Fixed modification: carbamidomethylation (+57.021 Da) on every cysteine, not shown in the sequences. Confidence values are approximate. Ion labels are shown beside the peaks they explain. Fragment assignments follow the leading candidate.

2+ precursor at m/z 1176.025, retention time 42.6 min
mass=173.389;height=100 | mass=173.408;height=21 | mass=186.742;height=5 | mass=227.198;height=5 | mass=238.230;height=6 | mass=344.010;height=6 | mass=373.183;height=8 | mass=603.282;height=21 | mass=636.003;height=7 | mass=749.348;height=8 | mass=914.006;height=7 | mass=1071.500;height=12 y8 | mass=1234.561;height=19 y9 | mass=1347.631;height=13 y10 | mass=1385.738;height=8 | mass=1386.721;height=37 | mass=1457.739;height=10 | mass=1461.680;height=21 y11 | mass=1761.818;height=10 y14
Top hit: MSGANESNVNLYEFDNLMFR - good, 90%
Chemical formula: C101H151N27O34S2
Theoretical neutral mass: 2350.0358 Da
Intensity explained: 23%
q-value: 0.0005
Species: Ferrimicrobium acidiphilum
Measured neutral mass: 2350.035 Da
Order not shown by the fragments: M1-E6, S7-V9, E13-R20

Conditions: The sample was sourced from Ferrimicrobium acidiphilum DSM 19497. Sample details: run type: fraction series; strain: DSM 19497; material: cells; fraction: basic reverse phase fraction 11. Proteins were digested with trypsin. Setup: Orbitrap Fusion, HCD.